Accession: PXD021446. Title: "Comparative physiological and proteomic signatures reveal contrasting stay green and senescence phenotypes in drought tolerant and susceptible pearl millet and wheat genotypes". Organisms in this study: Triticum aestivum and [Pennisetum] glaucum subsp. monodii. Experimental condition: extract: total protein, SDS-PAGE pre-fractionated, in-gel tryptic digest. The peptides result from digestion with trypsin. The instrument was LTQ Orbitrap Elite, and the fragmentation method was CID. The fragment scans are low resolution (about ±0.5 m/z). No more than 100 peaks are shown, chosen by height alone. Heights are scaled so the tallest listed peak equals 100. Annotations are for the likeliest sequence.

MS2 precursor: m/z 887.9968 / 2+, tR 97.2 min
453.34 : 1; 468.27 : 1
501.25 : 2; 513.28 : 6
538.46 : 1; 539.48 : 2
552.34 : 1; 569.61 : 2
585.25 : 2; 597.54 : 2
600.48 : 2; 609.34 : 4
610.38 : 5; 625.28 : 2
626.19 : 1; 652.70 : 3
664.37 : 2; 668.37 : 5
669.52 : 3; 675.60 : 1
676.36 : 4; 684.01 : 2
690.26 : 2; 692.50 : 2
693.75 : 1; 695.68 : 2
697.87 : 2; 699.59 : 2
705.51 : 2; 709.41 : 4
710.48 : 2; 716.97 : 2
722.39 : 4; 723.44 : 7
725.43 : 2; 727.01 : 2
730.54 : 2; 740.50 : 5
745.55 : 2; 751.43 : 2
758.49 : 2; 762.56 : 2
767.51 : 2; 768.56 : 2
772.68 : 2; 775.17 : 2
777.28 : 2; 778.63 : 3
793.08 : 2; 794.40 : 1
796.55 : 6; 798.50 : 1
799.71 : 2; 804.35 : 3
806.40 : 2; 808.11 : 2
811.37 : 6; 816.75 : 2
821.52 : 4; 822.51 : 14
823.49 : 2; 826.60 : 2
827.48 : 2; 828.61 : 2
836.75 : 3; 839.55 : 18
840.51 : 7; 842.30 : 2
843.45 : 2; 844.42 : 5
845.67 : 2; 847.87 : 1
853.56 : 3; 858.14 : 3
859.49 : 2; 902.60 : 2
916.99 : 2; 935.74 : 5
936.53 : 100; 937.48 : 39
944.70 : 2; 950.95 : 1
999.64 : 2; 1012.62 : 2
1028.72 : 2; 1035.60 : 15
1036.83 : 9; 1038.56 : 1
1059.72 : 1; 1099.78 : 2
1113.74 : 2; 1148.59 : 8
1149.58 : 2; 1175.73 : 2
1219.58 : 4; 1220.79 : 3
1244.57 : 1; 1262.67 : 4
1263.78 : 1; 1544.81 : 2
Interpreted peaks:
ion	m/z
y5	513.28
y6	676.36
y8	936.53
y9	1035.60
y10	1148.59
y11	1219.58
b7	740.50
b11	1262.67
b6-H2O	609.34
b7-H2O	722.39
b7-NH3	723.44
b8-NH3	822.51
b8 or y7	839.55
y8 13C	937.48
y10 13C	1149.58
b11 13C	1263.78
Putative peptide: EALAK(carb)ALVPYYPLAGR (confidence 0.75); else (carb)-EALAKALVPYYPLAGR (confidence 0.05)
Precursor neutral mass: 1773.979 Da